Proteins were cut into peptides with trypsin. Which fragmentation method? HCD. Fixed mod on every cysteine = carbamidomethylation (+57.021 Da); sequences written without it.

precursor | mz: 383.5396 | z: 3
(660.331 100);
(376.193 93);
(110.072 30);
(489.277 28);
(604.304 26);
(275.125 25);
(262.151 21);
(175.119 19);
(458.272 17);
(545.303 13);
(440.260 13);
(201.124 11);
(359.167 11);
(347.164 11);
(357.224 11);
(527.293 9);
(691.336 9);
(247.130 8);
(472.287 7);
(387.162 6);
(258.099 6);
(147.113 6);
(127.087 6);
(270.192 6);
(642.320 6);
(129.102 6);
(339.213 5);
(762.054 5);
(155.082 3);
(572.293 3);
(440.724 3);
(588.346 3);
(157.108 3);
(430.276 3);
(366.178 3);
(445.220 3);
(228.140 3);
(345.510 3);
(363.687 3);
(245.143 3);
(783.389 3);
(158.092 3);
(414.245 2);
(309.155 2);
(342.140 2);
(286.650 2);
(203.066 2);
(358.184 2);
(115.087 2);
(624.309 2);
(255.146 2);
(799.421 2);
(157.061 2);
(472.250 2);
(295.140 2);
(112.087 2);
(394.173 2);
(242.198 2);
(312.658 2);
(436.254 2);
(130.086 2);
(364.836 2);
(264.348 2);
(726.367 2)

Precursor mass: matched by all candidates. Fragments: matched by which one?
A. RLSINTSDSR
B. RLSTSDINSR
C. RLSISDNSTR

B, which is RLSTSDINSR.

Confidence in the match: 99%
Fragment annotation:
112.087,Imm-R-NH3
127.087,b2-NH3++
157.108,y1-H2O
158.092,y1-NH3
175.119,y1
201.124,internal LS
203.066,internal SD
242.198,a2
245.143,y4++
262.151,y2
270.192,b2
339.213,b3-H2O
357.224,b3
358.184,y3-H2O
359.167,y3-NH3
376.193,y3
430.276,a4
440.260,b4-H2O
458.272,b4
472.250,y4-NH3
489.277,y4
527.293,b5-H2O
545.303,b5
604.304,y5
642.320,b6-H2O
660.331,b6
691.336,y6